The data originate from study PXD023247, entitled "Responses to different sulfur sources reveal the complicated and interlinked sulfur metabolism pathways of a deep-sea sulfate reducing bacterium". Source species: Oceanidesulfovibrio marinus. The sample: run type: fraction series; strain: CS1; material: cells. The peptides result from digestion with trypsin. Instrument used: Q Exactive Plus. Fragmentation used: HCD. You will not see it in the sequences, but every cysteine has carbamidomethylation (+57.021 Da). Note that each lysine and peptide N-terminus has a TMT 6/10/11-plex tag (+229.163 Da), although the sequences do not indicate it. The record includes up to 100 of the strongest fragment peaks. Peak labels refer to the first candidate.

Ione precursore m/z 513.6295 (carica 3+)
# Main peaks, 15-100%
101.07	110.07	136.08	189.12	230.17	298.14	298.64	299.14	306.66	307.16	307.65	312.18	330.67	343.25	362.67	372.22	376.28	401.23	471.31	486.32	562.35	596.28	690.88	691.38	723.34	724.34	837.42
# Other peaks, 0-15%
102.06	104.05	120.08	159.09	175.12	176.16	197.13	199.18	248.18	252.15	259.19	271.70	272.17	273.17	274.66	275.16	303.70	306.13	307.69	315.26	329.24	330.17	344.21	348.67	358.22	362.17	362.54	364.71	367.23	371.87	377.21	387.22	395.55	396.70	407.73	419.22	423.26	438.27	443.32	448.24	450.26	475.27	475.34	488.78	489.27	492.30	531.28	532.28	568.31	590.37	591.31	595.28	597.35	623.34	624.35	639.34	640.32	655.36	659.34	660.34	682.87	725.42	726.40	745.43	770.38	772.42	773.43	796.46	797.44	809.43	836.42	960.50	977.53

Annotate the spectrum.
immonium E at 102.06, immonium Y at 136.08, immonium W at 159.09, tag ion at 230.17, y2-17^2 at 273.17, b3^2 at 307.69, a1 at 315.26, b1 at 343.25, b4^2 at 372.22, y1 at 376.28, b5^2 at 407.73, b6^2 at 489.27, y2 at 562.35, b3-17 at 597.35, y3 at 725.42, b4-17 at 726.40, y4 at 796.46, b5-17 at 797.44, b6-17 at 960.50, b6 at 977.53

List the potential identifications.
IRDEAYWK - high